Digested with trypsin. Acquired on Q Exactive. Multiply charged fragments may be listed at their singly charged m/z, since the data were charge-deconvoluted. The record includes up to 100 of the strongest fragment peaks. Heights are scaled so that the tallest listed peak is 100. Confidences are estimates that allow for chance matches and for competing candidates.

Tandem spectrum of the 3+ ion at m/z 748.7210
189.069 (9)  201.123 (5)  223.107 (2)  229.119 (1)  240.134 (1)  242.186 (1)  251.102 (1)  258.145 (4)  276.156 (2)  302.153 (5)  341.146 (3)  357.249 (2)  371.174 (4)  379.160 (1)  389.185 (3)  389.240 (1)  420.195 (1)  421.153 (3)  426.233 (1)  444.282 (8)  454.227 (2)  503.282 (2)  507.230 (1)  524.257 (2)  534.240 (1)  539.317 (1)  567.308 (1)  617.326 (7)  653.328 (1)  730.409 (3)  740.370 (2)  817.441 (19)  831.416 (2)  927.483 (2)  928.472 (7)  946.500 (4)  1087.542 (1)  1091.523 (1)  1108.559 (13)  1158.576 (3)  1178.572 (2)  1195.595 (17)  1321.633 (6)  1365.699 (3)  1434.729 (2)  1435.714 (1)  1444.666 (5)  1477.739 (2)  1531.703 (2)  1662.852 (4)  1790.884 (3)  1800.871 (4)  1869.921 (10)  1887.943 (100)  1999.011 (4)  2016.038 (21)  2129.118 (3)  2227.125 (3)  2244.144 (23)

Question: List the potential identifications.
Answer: DLKPENLLYANEREDSPLK (prob. 99%)

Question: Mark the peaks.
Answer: a2 at 201.123, b2 at 229.119, y2-H2O at 242.186, int(PEN) at 341.146, y3 at 357.249, y4 at 444.282, int(PENL) at 454.227, y14^2 at 831.416, y9 at 1087.542, y10 at 1158.576, y11 at 1321.633, y12 at 1434.729, y15 at 1790.884, b15 at 1800.871, b16-H2O at 1869.921, y17-NH3 at 1999.011, y17 at 2016.038, y18 at 2129.118, prec at 2244.144